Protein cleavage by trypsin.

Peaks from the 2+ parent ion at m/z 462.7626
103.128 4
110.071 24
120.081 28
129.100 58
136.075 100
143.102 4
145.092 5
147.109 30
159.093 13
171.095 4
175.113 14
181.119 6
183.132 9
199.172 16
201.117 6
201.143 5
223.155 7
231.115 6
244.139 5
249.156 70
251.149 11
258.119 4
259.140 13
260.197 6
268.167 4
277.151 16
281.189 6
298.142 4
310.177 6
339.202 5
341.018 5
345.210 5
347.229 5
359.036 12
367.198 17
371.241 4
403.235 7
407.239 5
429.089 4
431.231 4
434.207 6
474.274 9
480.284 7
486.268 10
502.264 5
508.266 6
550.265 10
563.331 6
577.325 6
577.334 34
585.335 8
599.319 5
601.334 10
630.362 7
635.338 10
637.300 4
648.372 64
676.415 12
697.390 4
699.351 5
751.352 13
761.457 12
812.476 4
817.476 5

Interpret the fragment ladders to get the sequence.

The 2+ precursor ion, m/z 462.7626, has neutral mass 923.511 Da.

From the C-terminus, the y series, with water plus one proton (19.018) as its origin:
y2 310.177: +291.159 = a gap that may be K + Y (this step gives no order)
y3 367.198: +57.021 = G
y4 480.284: +113.086 = L/I
y5 577.334: +97.050 = P
y6 648.372: +71.038 = A
y7 761.457: +113.085 = L/I
Last y -> MH+ (whole peptide): 163.06 = Y

What the steps support is YLAPLG[291.159]; they leave the rest open. L = Leu or Ile.

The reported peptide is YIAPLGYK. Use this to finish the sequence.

291.159 Da is YK, whose residues add up to 291.158.
Whole peptide: calculated 923.512 Da, measured 923.511.

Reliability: 0.99
Fragment annotation:
ion	m/z
imm(Y)	136.08
a2	249.16
y6	648.37
y5	577.33
y3	367.20
b2	277.15
b2-18	259.14
y7	761.46
y4	480.28
y2	310.18
int. APLG	339.20
int. PLGY	431.23
int. PLG	268.17